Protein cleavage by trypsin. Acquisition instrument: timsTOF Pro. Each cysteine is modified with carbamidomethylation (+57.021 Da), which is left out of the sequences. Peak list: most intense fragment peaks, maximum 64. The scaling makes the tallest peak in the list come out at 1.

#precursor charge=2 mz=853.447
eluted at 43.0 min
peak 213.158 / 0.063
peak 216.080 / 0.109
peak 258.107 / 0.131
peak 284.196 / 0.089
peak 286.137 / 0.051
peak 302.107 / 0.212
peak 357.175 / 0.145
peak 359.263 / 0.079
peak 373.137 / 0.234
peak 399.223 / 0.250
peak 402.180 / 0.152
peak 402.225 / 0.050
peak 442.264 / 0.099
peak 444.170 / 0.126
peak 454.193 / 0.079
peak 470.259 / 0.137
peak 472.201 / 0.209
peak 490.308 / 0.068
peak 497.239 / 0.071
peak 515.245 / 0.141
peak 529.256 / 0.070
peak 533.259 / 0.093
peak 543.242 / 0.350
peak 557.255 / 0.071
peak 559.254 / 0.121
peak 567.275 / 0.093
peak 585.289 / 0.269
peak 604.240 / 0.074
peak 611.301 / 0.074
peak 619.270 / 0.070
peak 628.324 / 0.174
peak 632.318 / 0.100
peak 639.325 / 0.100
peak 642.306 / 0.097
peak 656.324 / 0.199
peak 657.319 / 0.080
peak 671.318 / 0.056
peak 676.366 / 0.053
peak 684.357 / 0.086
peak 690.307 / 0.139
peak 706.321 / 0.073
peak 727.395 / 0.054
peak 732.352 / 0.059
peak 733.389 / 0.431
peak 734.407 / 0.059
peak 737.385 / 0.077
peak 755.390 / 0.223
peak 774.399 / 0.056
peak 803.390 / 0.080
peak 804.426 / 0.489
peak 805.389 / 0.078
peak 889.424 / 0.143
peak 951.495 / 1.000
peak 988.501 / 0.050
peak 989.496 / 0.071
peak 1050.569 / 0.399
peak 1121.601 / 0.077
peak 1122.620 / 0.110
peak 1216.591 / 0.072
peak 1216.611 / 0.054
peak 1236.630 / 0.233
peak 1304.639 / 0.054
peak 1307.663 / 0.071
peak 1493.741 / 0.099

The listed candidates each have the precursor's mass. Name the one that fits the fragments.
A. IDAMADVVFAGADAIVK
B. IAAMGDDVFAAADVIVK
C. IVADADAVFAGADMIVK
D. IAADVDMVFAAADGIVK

(C)
b and y ions matched to peaks: 1 for A, 2 for B, 19 for C and 5 for D.

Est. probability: 99%
Explained peaks: {"y3": 359.263, "y4": 490.308, "y6": 676.366, "y7": 733.389, "y8": 804.426, "y9": 951.495, "y10": 1050.569, "y11": 1121.601, "y12": 1236.630, "y13": 1307.663, "y15": 1493.741, "b2": 213.158, "b3": 284.196, "b4": 399.223, "b5": 470.259, "b6": 585.289, "b7": 656.324, "b8": 755.390, "b13": 1216.591, "b6-H2O": 567.275, "b8-H2O": 737.385, "a5": 442.264, "a7": 628.324, "a8": 727.395, "internal ADA": 258.107, "internal VAD": 286.137, "internal VADA": 357.175, "internal ADAD": 373.137}